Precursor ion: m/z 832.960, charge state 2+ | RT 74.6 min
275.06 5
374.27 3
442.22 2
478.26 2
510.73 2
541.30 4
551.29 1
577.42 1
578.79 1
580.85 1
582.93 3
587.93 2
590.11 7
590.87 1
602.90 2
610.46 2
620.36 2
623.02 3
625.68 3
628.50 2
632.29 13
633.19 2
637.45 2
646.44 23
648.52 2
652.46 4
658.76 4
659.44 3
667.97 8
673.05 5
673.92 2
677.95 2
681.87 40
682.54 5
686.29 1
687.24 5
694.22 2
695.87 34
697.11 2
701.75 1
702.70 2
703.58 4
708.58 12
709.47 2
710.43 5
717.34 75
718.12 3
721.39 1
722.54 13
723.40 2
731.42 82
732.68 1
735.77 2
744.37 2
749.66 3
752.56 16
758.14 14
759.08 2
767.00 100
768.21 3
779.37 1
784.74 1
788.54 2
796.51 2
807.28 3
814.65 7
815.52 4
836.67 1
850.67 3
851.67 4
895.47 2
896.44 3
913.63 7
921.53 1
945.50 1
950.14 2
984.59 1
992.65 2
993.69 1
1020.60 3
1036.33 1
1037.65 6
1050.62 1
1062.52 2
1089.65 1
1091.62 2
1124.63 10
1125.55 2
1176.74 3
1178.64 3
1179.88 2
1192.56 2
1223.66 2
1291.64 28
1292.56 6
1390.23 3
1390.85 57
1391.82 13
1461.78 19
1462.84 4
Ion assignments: {"y3": 275.06, "y4": 374.27, "b4": 442.22, "b5": 541.30, "b6-H2O": 610.46, "b11++": 646.44, "b12++": 695.87, "b13-H2O++": 722.54, "b13++": 731.42, "y7": 752.56, "b14-H2O++": 758.14, "b14++": 767.00, "b7-H2O": 796.51, "b7": 814.65, "b7 M+1": 815.52, "y8": 851.67, "b8-NH3": 896.44, "b8": 913.63, "y9-NH3": 1020.60, "y9": 1037.65, "y10": 1124.63, "y10 M+1": 1125.55, "b10": 1178.64, "b11": 1291.64, "b11 M+1": 1292.56, "b12": 1390.85, "b12 M+1": 1391.82, "b13": 1461.78, "b13 M+1": 1462.84}
Top candidate: VTQLVSWVHQIVAAN
Confidence in the match: high
Matched intensity: 61%
Bonds covered: 10 of 14
Stretches of unproven order: V1-L4, H9-Q10

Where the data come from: Digestion of the proteins employed trypsin. Instrument: LTQ Orbitrap Velos, CID. Fragment tolerance: 0.5 m/z.